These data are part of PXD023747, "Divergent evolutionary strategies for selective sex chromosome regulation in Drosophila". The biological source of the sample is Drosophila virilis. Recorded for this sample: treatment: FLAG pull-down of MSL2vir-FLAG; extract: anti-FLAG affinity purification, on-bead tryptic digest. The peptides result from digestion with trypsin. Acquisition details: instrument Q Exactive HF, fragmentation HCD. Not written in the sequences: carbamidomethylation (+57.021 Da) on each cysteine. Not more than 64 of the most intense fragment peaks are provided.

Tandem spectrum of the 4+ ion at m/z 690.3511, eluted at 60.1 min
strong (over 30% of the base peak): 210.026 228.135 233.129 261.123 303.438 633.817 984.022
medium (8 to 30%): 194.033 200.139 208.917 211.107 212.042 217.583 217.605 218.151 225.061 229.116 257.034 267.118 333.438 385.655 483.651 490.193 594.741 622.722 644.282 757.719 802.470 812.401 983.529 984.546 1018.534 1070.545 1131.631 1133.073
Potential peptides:
1. INPYMSSPCHVEVILSEKEEVVAK (90%)
Modifications: only the fixed ones
Calculated monoisotopic mass: 2757.3717 Da
Matched intensity: 27%
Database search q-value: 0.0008
Observed mass: 2757.375 Da
Order not fixed by the main ion series: I1-N2, P3-Y4, M5-S7, P8-I14, L15-E17, K18-V22, A23-K24
Assignments:
  218.151 y2
  802.470 y7
  1131.631 y10
  983.529 y17(2+)
  757.719 y20(3+)
  228.135 b2
  211.107 b2-NH3
  200.139 a2
  984.022 y17(2+)+i